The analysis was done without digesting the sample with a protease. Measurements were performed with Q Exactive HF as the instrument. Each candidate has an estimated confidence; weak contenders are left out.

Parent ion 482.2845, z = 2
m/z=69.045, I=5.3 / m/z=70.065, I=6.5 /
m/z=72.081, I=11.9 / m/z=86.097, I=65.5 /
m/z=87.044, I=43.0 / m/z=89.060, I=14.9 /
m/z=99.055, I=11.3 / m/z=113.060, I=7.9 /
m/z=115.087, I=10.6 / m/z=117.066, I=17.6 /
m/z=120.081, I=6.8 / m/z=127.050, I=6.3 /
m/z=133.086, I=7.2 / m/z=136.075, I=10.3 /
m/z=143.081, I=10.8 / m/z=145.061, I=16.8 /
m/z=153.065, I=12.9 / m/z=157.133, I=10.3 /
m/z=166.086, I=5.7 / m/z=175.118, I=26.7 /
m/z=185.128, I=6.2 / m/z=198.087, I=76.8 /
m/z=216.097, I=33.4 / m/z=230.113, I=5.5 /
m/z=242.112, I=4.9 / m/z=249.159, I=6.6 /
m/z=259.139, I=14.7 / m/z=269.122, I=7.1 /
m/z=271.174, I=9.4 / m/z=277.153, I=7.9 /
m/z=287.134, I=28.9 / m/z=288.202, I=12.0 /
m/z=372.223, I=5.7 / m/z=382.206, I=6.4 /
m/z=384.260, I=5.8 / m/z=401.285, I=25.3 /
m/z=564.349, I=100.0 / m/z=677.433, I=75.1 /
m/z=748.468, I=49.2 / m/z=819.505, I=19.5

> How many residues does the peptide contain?
Number of residues: 9.

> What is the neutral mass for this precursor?
Multiplying (m/z − 1.00728) by 2 gives a neutral mass of 962.554 Da.

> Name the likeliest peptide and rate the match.
GSAALYLLR - 99%

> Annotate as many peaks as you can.
Imm-L/I at 86.097 | internal AA-CO at 115.087 | a2 at 117.066 | b2-H2O at 127.050 | Imm-Y at 136.075 | internal AA at 143.081 | b2 at 145.061 | internal AL-CO at 157.133 | y1 at 175.118 | internal AL at 185.128 | b3-H2O at 198.087 | b3 at 216.097 | internal SAA at 230.113 | internal LY-CO at 249.159 | a4 at 259.139 | b4-H2O at 269.122 | y2-NH3 at 271.174 | internal LY at 277.153 | b4 at 287.134 | y2 at 288.202 | b5-H2O at 382.206 | y3-NH3 at 384.260 | y3 at 401.285 | y4 at 564.349 | y5 at 677.433 | y6 at 748.468 | y7 at 819.505